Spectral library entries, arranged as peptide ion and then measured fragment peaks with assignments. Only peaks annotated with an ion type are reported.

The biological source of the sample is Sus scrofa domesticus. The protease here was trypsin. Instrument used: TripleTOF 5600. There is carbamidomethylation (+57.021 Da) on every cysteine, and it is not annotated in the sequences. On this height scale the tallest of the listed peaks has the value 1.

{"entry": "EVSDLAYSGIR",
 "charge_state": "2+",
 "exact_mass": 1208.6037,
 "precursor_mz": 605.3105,
 "peaks": [[981.50,1.00,"y9"],[666.36,0.78,"y6"],[595.32,0.58,"y5"],[779.44,0.30,"y7"],[201.12,0.22,"a2"],[894.47,0.20,"y8"],[432.26,0.19,"y4"],[413.17,0.16,"b4-H2O"],[526.25,0.13,"b5-H2O"],[229.12,0.09,"b2"],[597.29,0.08,"b6-H2O"],[211.11,0.07,"b2-H2O"],[316.15,0.06,"b3"],[345.23,0.06,"y3"],[298.14,0.05,"b3-H2O"],[431.18,0.05,"b4"],[963.50,0.04,"y9-H2O"],[387.18,0.03,"SDLA internal"],[615.30,0.03,"b6"],[203.07,0.03,"SD internal"],[175.12,0.03,"y1"],[328.19,0.03,"y3-NH3"],[516.27,0.02,"a5"],[544.26,0.02,"b5"],[578.29,0.02,"y5-NH3"],[302.13,0.02,"VSD internal"],[761.43,0.01,"y7-H2O"],[102.05,0.01,"a1"],[760.36,0.01,"b7-H2O"],[876.46,0.01,"y8-H2O"]]}
Match confidence: firm, 99%

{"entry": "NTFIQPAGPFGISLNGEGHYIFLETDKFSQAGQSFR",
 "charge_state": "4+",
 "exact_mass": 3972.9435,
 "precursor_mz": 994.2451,
 "peaks": [[363.17,1.00,"b3"],[1155.60,0.93,"y10"],[345.16,0.78,"b3-H2O"],[3370.70,0.78,"y31"],[120.08,0.77,"imm. F"],[2731.31,0.73,"y24"],[1270.62,0.61,"y11"],[880.42,0.55,"y8"],[1027.49,0.49,"y9"],[665.34,0.49,"y6"],[1371.64,0.43,"y12"],[409.22,0.37,"y3"],[1422.70,0.37,"y25++"],[527.26,0.31,"PAGPFG internal"],[476.26,0.30,"b4"],[594.30,0.30,"y5"],[1451.21,0.30,"y26++"],[701.36,0.26,"b6"],[302.15,0.24,"GPF internal"],[587.29,0.24,"b5-NH3"],[880.94,0.24,"y15++"],[1322.66,0.24,"y23++"],[1266.08,0.19,"y22++"],[175.12,0.18,"y1"]]}
Match confidence: firm, 99%

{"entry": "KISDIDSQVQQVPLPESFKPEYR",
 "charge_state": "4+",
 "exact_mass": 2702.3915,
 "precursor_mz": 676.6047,
 "peaks": [[1152.57,1.00,"y9"],[887.45,0.80,"b8"],[1362.71,0.65,"y11"],[564.27,0.43,"y4"],[672.36,0.38,"b6"],[926.47,0.37,"y7"],[986.51,0.34,"b9"],[338.18,0.24,"y2"],[1055.52,0.22,"y8"],[1461.77,0.20,"y12"],[557.33,0.16,"b5"],[692.37,0.16,"y5"],[1717.89,0.15,"y14"],[839.44,0.15,"y6"],[1114.57,0.15,"b10"],[183.15,0.14,"PL-CO internal"],[444.24,0.14,"b4"],[1589.84,0.14,"y13"],[356.19,0.13,"QVQ internal"],[759.39,0.12,"b7"],[589.29,0.12,"PESFK internal"],[1700.86,0.12,"y14-NH3"],[776.41,0.12,"b14++"],[257.12,0.11,"QQ internal"],[1572.82,0.11,"y13-NH3"],[1265.65,0.10,"y10"],[1242.63,0.10,"b11"],[228.13,0.10,"QV internal"],[741.37,0.09,"b7-H2O"],[314.13,0.09,"PES internal"],[786.42,0.08,"y13-H2O++"],[1135.55,0.08,"y9-NH3"],[671.35,0.08,"b12++"],[227.10,0.08,"PE internal"],[968.49,0.08,"b9-H2O"],[869.44,0.08,"b8-H2O"],[211.14,0.07,"PL internal"],[101.07,0.07,"imm. Q"],[200.14,0.07,"QV-CO internal"],[529.33,0.06,"a5"],[431.17,0.06,"SDID internal"],[199.11,0.06,"PE-CO internal"],[654.34,0.05,"b6-H2O"]]}
Match confidence: firm, 99%

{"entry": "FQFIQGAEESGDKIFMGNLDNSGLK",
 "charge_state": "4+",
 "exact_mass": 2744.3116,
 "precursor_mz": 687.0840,
 "peaks": [[917.46,1.00,"y9"],[633.32,0.90,"y6"],[120.08,0.47,"imm. F"],[848.42,0.46,"y16++"],[518.29,0.44,"y5"],[1195.59,0.43,"y11"],[276.14,0.42,"b2"],[900.45,0.32,"y9-NH3"],[501.27,0.32,"y5-NH3"],[912.95,0.32,"y17++"],[721.38,0.27,"b6"],[536.28,0.27,"b4"],[664.35,0.27,"b5"],[1178.54,0.27,"y11-NH3"],[129.10,0.26,"y1-H2O"],[423.21,0.21,"b3"],[1041.51,0.21,"y20++"],[804.90,0.18,"y15++"],[102.05,0.16,"imm. E"],[404.25,0.16,"y4"],[618.30,0.16,"y23++++"],[792.40,0.16,"b7"],[104.05,0.11,"imm. M"],[1162.52,0.11,"b21-H2O++"]]}
Match confidence: firm, 99%